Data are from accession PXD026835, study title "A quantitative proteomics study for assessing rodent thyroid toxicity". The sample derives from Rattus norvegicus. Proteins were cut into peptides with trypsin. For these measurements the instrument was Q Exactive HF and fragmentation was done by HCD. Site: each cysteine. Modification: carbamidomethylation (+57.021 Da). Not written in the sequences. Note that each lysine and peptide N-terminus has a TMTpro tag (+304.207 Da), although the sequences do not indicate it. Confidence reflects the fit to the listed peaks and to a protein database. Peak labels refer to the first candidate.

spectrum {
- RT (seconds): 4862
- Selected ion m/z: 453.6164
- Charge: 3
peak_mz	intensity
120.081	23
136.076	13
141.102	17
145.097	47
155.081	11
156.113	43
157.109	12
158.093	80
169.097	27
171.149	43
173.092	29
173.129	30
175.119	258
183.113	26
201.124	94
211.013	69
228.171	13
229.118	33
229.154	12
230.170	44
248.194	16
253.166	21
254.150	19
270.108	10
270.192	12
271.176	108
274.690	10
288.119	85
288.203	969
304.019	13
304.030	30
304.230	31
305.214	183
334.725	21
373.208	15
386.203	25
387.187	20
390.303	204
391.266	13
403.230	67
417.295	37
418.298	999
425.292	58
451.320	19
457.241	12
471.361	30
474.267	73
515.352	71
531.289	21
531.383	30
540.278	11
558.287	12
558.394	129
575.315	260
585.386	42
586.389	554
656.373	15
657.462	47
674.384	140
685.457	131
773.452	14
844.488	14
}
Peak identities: 175.12 [y1+ +R] | 288.20 [y2+ +L] | 403.23 [y3+ +D] | 474.27 [y4+ +A] | 575.32 [y5+ +T] | 674.38 [y6+ +V] | 773.45 [y7+ +V] | 844.49 [y8+ +A] | 418.30 [b1+ +L] | 515.35 [b2+ +P] | 586.39 [b3+ +A] | 685.46 [b4+ +V] | 157.11 [y1-H2O+] | 158.09 [y1-NH3+] | 270.19 [y2-H2O+] | 271.18 [y2-NH3+] | 386.20 [y3-NH3+] | 457.24 [y4-NH3+] | 558.29 [y5-NH3+] | 656.37 [y6-H2O+] | 390.30 [a1+] | 558.39 [a3+] | 657.46 [a4+] | 141.10 [PA-CO internal] | 145.10 [TA-CO internal] | 155.08 [TA-H2O internal] | 169.10 [PA internal] | 173.09 [TA internal] | 173.13 [VT-CO internal] | 183.11 [VT-H2O internal] | 201.12 [VT internal] | 229.12 [DL internal] | 270.11 [TAD-H2O internal] | 288.12 [TAD internal] | 387.19 [VTAD internal] | 305.21 [whole tag]
Top candidate: LPAVVTADLR
Match confidence: very high, 99%
Calculated mass: 1357.8254 Da | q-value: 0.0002 | Source protein: Electron transfer flavoprotein subunit beta (Etfb, Q68FU3) | Position in protein: 177-186 | Order taken from the database: none